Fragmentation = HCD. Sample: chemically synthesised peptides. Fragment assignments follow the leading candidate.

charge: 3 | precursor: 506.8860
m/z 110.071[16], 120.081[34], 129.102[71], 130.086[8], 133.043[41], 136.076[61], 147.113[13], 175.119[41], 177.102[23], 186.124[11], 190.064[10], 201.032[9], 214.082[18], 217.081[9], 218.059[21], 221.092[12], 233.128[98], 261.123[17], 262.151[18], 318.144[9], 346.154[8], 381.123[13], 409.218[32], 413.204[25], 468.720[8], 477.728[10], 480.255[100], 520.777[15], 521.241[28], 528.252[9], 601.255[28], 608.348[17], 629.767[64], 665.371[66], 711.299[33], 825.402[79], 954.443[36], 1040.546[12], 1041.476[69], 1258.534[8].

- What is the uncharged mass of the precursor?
  1517.636 Da, from (m/z − 1.00728) × 3.

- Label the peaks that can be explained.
  y1 +R 175.119, y2 +S 262.151, y3 +F 409.218, y4 +A 480.255, y5 +K 608.348, y6 +G 665.371, y7 +C(cam) 825.402, y7^2 413.204, y8 +E 954.443, y8^2 477.728, y9 +S 1041.476, y9^2 521.241, y10^2 +C(cam) 601.255, y11 +G 1258.534, y11^2 629.767, y12^2 +Y 711.299, b2 +PY 261.123, b3 +G 318.144, y8-18^2 468.720, a2 233.128, internal-GK 186.124, internal-GC(cam)-28 190.064, internal-SE 217.081, internal-GC(cam) 218.059, internal-YG 221.092, internal-C(cam)GK 346.154, internal-YGC(cam) 381.123, F immonium 120.081, C(cam) immonium 133.043, Y immonium 136.076

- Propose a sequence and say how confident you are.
  PYGC(cam)SEC(cam)GKAFSR, probability 99%